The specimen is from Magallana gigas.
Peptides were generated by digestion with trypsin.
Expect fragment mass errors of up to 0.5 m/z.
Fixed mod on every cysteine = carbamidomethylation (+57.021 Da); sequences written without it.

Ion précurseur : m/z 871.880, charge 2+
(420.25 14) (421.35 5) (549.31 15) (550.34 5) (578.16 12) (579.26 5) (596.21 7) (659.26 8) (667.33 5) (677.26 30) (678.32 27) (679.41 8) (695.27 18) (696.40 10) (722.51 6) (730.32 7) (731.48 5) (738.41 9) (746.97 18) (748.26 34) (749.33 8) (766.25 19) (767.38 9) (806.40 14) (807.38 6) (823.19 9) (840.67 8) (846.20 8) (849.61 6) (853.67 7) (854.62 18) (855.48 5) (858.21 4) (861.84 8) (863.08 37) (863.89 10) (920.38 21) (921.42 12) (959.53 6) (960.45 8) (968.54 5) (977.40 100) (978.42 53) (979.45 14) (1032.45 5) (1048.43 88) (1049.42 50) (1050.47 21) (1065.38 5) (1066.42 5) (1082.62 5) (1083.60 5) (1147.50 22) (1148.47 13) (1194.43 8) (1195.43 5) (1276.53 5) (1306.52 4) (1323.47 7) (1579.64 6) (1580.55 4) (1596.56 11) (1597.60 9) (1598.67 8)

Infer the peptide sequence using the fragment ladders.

Precursor m/z 871.880, charge 2+, neutral mass 1741.745 Da.

The y series goes from the C-terminus, and its starting value is water plus a proton (19.018):
y? 420.25: +401.23 = a gap, left open
y? 549.31: +129.06 = E
y? 678.32: +129.01 = E
y? 806.40: +128.08 = K/Q
y? 920.38: +113.98 = N
y? 977.40: +57.02 = G
y? 1048.43: +71.03 = A
y? 1147.50: +99.07 = V
y? 1276.53: +129.03 = E
Final y -> MH+: 466.22 = a gap, left open

b ladder (N-terminus first), start = proton (1.007):
b? 596.21: +595.20 = a gap, left open
b? 695.27: +99.06 = V
b? 766.25: +70.98 = A
b? 823.19: +56.94 = G
b? 1065.38: +242.19 = a gap consistent with E + L/I, or K/Q + N
b? 1194.43: +129.05 = E
b? 1323.47: +129.04 = E
b? 1596.56: +273.09 = a gap consistent with C(+57.02) + L/I, or S + W
How far from the last b ion to MH+ minus water? 128.18 = K/Q

From these steps alone: [466.22]EVAGN(K/Q)EE[273.09](K/Q).

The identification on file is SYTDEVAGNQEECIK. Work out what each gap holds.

The gap of 466.22 is SYTD, calculated 466.170.
The gap of 273.09 is C[Carbamidomethyl]I, calculated 273.115.
The peptide's calculated mass is 1741.746 Da.

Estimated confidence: 0.99
Marked peaks:
420.25,y3
549.31,y4
678.32,y5
806.40,y6
920.38,y7
977.40,y8
1048.43,y9
1147.50,y10
1276.53,y11
746.97,y13(2+)
596.21,b5
695.27,b6
766.25,b7
823.19,b8
1065.38,b10
1194.43,b11
1323.47,b12
1596.56,b14
959.53,y8-H2O
960.45,y8-NH3
578.16,b5-H2O
677.26,b6-H2O
748.26,b7-H2O
1306.52,b12-NH3
1579.64,b14-NH3
667.33,a6
863.08,prec-H2O(2+)
421.35,y3 iso1
550.34,y4 iso1
579.26,b5-H2O iso1
679.41,y5 iso1
749.33,b7-H2O iso1
767.38,b7 iso1
807.38,y6 iso1
921.42,y7 iso1
978.42,y8 iso1
1049.42,y9 iso1
1148.47,y10 iso1
1195.43,b11 iso1
1580.55,b14-NH3 iso1
1597.60,b14 iso1